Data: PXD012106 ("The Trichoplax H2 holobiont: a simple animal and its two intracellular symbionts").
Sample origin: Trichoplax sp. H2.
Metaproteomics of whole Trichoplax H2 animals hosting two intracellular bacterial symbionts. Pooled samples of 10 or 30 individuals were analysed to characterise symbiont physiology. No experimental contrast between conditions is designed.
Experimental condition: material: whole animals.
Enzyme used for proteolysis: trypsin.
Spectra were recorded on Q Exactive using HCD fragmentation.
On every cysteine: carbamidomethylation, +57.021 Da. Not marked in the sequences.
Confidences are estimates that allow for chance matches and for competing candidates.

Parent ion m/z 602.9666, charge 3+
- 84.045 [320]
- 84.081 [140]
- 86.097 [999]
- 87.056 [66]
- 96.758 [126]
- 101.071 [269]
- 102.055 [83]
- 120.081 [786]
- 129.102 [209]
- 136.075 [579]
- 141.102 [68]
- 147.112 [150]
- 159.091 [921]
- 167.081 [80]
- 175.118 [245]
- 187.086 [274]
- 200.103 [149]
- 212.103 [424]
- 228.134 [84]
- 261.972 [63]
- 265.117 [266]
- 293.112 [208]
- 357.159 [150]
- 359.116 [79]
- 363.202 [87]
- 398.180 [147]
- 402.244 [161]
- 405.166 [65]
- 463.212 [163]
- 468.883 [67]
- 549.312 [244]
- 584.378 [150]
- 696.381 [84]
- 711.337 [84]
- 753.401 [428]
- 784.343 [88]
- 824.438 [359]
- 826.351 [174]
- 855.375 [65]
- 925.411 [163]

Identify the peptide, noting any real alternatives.
YEEPPPAAQAGFFGLGR 99%

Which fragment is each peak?
84.05,imm. E-18
86.10,imm. L/I
101.07,imm. Q
102.06,imm. E
120.08,imm. F
136.08,imm. Y
175.12,y1
200.10,internal AQ
228.13,internal GLG
265.12,a2
293.11,b2
363.20,internal PPPA
402.24,y4
549.31,y5
696.38,y6
753.40,y7
784.34,b7
824.44,y8

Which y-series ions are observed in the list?
y1, y4, y5, y6, y7 and y8.